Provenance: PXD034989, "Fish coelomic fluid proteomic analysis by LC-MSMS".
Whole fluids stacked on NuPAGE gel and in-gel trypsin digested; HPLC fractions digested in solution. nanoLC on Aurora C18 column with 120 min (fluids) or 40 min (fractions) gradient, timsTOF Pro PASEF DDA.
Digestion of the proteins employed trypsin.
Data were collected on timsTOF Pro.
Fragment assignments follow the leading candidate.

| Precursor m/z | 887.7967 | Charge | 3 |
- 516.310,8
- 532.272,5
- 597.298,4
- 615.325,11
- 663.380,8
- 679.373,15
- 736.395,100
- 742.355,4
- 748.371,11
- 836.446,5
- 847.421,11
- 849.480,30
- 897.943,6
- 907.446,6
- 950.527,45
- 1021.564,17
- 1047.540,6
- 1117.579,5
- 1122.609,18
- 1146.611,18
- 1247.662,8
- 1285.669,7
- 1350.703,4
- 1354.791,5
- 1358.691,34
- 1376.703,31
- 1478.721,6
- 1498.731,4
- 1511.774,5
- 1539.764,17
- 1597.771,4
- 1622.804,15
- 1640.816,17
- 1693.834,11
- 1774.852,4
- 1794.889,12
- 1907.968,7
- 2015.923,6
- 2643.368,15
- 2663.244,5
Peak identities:
516.310  y4
615.325  b12-H2O^2
663.380  b6
679.373  y5
736.395  y6
847.421  b16-H2O^2
849.480  y7
897.943  b17-H2O^2
950.527  y8
1021.564  y9
1047.540  b10
1122.609  y10
1146.611  b11
1247.662  b12
1285.669  y11
1358.691  b13-H2O
1376.703  b13
1498.731  y13-NH3
1511.774  a14
1539.764  b14
1622.804  b15-H2O
1640.816  b15
1693.834  b16-H2O
1794.889  b17-H2O
1907.968  b18-H2O
Best candidate: LAVELHPTGEVTEYTATIGYEIVR (0.99)
Modified residues: none
Mass error: -0.6 ppm
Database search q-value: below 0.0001
Precursor neutral mass: 2660.368 Da